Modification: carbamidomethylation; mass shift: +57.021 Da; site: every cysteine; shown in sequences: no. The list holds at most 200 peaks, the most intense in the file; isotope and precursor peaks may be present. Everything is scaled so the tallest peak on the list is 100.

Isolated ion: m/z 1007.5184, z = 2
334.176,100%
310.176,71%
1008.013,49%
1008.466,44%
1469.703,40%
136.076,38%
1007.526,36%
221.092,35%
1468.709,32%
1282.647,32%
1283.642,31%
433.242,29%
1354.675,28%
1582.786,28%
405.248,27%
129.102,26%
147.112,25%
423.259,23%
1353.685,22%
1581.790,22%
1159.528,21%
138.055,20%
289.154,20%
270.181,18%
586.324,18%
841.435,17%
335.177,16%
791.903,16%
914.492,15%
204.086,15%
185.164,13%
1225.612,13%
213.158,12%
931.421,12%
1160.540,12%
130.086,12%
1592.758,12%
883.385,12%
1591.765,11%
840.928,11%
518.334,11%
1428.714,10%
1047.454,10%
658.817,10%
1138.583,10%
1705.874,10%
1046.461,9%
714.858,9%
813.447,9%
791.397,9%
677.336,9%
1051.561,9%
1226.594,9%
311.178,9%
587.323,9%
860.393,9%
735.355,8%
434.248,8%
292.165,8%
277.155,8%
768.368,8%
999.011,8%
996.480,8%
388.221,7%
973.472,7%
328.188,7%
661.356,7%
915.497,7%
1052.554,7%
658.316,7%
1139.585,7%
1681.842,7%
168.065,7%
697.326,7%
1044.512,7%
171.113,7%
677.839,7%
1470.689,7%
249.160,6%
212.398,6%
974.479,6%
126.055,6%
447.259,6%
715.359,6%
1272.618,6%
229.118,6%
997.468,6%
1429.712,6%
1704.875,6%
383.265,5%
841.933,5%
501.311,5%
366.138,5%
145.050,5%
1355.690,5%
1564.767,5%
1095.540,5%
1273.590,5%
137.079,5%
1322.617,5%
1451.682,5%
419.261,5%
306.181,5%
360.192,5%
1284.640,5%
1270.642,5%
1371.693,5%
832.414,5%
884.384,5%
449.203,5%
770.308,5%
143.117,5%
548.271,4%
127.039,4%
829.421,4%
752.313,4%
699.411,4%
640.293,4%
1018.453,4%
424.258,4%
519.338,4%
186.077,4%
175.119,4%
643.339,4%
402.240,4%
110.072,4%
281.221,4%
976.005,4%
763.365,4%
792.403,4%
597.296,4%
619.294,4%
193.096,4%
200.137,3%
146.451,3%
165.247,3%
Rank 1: YGIVLDAGSSHTNLYIYK
Posterior probability: 0.99
Formula: C93H140N22O28; Explained intensity: 64%; Bonds covered: 16 of 17; Organism: Mus musculus; Residues the ladder does not order: Y1-G2
Explained peaks:
- b3+, 334.176
- y2+, 310.176
- y13+ M+1, 1469.703
- Y immonium, 136.076
- b2+, 221.092
- y13+, 1468.709
- y11+, 1282.647
- y11+ M+1, 1283.642
- b4+, 433.242
- y14+ M+1, 1582.786
- y3-H2O+, 405.248
- y1-H2O+, 129.102
- y1+, 147.112
- y3+, 423.259
- y12+, 1353.685
- y14+, 1581.790
- int GIV, 270.181
- y4+, 586.324
- y15++ M+1, 841.435
- b3+ M+1, 335.177
- y14++ M+1, 791.903
- y7+, 914.492
- int IV-CO, 185.164
- y10+, 1225.612
- int IV, 213.158
- y1-NH3+, 130.086
- b15+ M+1, 1592.758
- b15+, 1591.765
- y15++, 840.928
- b14+, 1428.714
- b13++ M+1, 658.817
- y9+, 1138.583
- b16+ M+1, 1705.874
- b14++, 714.858
- y6+, 813.447
- y14++, 791.397
- y12++, 677.336
- y8+, 1051.561
- y2+ M+1, 311.178
- y4+ M+1, 587.323
- b4+ M+1, 434.248
- y2-H2O+, 292.165
- int LY, 277.155
- p-NH3++, 999.011
- int VLD, 328.188
- b6+, 661.356
- y7+ M+1, 915.497
- b13++, 658.316
- y9+ M+1, 1139.585
- int GI, 171.113
- y12++ M+1, 677.839
- int LY-CO, 249.160
- b14++ M+1, 715.359
- int LD, 229.118
- b14+ M+1, 1429.712
- b16+, 1704.875
- int GIVL, 383.265
- y15++ M+2, 841.933
- y14-NH3+, 1564.767
- Y immonium M+1, 137.079
- y13-NH3+, 1451.682
- a3+, 306.181
- y11+ M+2, 1284.640
- y15-NH3++, 832.414
- int GI-CO, 143.117
- y5+, 699.411
- b6-H2O+, 643.339
- H immonium, 110.072
- y14++ M+2, 792.403
- a2+, 193.096

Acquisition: The material is from Mus musculus. Sample details: genotype: wild type; material: spleen; extract: integral membrane fraction (carbonate-extracted); time: adult. The digest was prepared with trypsin.